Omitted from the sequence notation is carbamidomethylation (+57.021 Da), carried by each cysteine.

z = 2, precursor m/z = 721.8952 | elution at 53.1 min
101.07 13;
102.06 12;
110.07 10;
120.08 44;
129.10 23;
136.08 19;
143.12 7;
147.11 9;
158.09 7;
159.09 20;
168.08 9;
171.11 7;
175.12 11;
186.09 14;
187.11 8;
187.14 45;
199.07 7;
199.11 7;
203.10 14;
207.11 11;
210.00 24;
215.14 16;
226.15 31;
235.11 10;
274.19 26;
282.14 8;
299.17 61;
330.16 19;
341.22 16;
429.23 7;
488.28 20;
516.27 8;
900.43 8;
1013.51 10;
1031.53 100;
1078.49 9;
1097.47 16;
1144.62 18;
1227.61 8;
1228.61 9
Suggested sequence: QGILPTITETDVR
How sure: fairly confident
Calculated monoisotopic mass: 1441.7777 Da; Error: -1.3 ppm; Intensity explained: 40%; Order not shown by the fragments: Q1-G2, P5-D11
Annotated peaks: 101.07 a1, 102.06 immonium E, 158.09 a2, 168.08 b2-18, 175.12 y1, 186.09 b2, 274.19 y2, 282.14 b3-17, 299.17 b3, 516.27 y9^2, 1031.53 y9, 1144.62 y10

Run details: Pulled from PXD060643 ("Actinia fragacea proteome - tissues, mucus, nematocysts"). The sample derives from Actinia fragacea. Sample details: extract: SDT buffer protein extract, trypsin digest. Digestion: trypsin. The instrument used was Q Exactive HF.